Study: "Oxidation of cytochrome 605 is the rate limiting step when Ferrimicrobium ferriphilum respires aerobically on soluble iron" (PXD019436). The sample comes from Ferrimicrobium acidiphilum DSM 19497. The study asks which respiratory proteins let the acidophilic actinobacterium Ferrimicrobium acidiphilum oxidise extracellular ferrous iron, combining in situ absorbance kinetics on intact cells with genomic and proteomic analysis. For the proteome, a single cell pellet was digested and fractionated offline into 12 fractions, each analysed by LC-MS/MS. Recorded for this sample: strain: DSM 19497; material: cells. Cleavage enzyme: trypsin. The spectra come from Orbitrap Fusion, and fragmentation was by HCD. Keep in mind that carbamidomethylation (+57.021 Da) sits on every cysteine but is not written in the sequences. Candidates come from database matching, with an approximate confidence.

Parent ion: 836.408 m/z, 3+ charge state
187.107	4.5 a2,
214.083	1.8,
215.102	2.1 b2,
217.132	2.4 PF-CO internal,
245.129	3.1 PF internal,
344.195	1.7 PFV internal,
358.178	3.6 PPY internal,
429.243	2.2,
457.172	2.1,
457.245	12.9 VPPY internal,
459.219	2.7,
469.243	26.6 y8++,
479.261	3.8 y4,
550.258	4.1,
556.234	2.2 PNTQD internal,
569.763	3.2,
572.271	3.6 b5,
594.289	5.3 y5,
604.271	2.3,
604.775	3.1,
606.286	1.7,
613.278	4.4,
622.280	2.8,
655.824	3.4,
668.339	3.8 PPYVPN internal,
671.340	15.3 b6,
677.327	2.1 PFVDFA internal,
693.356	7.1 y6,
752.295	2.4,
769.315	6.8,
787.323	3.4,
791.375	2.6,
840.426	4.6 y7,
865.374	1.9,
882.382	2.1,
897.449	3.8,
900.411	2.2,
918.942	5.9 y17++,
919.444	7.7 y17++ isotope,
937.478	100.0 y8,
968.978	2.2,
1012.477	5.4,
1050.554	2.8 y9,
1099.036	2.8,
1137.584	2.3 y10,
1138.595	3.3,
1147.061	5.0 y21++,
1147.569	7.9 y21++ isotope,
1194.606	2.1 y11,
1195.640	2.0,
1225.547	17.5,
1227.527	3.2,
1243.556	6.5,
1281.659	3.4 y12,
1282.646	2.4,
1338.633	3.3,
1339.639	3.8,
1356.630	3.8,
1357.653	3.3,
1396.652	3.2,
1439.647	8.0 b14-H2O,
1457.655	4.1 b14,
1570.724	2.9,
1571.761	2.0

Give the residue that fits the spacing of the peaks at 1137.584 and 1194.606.
Observed difference: 57.022. Matching residue: glycine (G). Residue mass: 57.021.

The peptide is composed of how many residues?
Its length is 23 residues.

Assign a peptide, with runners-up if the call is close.
DVPPYVPNTQDSGSIPFVDFANK - 99%

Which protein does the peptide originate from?
DUF929 domain-containing protein (FEAC_12650, A0A0D8FV04), residues 187 to 209.